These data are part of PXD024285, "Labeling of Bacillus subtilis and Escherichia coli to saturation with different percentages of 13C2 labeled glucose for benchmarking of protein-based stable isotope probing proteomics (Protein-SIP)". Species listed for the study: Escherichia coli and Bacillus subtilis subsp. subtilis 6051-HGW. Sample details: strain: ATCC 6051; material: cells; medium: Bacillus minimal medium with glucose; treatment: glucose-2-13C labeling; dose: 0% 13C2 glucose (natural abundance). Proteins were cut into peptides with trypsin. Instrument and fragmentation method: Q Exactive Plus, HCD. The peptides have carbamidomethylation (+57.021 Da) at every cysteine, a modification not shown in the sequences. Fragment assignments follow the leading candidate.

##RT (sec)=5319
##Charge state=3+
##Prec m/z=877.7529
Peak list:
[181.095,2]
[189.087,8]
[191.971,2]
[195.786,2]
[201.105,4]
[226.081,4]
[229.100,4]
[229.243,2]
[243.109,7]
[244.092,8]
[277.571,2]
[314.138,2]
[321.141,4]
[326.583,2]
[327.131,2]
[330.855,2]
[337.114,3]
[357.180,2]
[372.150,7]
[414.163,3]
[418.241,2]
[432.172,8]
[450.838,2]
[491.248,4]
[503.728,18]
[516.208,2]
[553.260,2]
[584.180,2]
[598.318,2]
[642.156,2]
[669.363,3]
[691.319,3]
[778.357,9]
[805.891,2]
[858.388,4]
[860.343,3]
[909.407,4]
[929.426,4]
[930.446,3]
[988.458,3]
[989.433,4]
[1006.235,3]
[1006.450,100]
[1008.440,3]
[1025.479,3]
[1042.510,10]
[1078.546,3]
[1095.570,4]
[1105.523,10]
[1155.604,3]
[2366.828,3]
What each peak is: {"y4": 491.248, "y6": 691.319, "y7": 778.357, "y8": 909.407, "y9": 1006.450, "y9 2+": 503.728, "y10": 1105.523, "y10 2+": 553.260, "b2": 189.087, "b4": 432.172, "b8": 858.388, "b9": 929.426, "b10": 1042.510, "b11": 1155.604, "y9-H2O": 988.458, "y9-NH3": 989.433, "b4-H2O": 414.163, "b10-NH3": 1025.479, "internal PM-CO": 201.105, "internal PM": 229.100, "internal NQ": 243.109, "internal DQ": 244.092, "internal PTD": 314.138, "internal IEN": 357.180, "internal ENQ": 372.150}
Rank 1: STDQPTDIALIENQVPMSAETNEK
Confidence: very strong, 99%
Formula: C109H179N29O44S
Mass error: -0.5 ppm
Neutral mass: 2630.237 Da
Residues whose order the peaks leave open: S1-T2, D3-Q4, P5-I8, E12-Q14, A19-E20, T21-K24